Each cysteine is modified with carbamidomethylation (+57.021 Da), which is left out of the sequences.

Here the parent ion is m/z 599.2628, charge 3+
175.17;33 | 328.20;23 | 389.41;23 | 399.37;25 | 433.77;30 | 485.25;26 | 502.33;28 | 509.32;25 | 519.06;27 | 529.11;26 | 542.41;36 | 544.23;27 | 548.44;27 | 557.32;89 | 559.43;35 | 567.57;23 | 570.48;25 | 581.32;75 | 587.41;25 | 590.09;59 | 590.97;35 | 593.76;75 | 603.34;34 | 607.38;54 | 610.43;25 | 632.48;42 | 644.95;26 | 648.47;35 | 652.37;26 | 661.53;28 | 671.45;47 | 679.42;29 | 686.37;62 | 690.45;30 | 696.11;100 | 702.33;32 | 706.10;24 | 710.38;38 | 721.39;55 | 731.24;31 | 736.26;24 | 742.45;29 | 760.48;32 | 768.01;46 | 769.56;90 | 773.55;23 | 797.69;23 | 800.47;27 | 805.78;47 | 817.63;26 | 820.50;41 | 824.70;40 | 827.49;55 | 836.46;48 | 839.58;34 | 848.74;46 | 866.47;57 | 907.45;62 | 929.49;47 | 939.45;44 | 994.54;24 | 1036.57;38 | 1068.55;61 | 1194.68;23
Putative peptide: DAADTGASAEADNGEFVR
Probability: 99%
Mods: none | Chemical formula: C72H110N22O32 | Precursor neutral mass: 1794.767 Da
Assigned peaks: {"y8": 907.45, "y6": 721.39, "y5": 607.38, "y7": 836.46, "y16(2+)": 805.78, "y9": 1036.57, "y1": 175.17, "b9": 760.48, "b15-H2O(2+)": 679.42, "y9(2+)": 519.06, "y11": 1194.68}

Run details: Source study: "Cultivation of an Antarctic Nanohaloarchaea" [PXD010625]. Recorded for this sample: run type: fraction series; organism: Candidatus Nanohaloarchaeum antarcticus with Halorubrum lacusprofundi (enrichment co-culture); material: cells (whole cell protein extract); extract: SDS-PAGE gel slice, in-gel trypsin digest; fraction: gel slice 95-175 kDa. Proteins were cut into peptides with trypsin. What were the spectra measured on? Orbitrap Fusion Lumos. Fragment masses are of low resolution, good to about 0.5 m/z.